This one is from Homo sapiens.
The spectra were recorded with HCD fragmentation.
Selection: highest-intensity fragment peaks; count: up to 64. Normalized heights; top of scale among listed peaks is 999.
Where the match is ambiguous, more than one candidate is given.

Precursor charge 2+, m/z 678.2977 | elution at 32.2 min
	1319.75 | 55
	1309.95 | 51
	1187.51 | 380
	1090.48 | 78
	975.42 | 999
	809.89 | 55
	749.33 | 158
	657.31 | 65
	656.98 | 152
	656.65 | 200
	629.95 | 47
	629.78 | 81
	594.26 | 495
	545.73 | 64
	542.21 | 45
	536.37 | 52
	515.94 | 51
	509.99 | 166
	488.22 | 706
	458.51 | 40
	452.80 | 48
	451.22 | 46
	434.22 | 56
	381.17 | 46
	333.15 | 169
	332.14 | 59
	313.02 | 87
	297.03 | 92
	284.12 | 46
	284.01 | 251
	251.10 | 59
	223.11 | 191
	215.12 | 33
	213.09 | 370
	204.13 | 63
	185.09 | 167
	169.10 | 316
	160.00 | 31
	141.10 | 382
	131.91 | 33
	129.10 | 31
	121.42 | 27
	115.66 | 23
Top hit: PAPDPEAEDTEGK
How sure: 99%
Modified residues: none; Formula: C56H86N14O25; Backbone bonds with an ion: 6 of 12; Source protein: Glucocorticoid modulatory element-binding protein 1 (GMEB1, Q9Y692); Species: Homo sapiens
Annotated peaks: 129.10 (y1-H2O); 141.10 (a2); 169.10 (b2); 185.09 (PD-CO internal); 204.13 (y2); 213.09 (PD internal); 284.12 (APD internal); 381.17 (b4); 434.22 (y4); 488.22 (y9++); 542.21 (PEAED internal); 545.73 (y10++); 594.26 (y11++); 749.33 (y7); 975.42 (y9); 1187.51 (y11)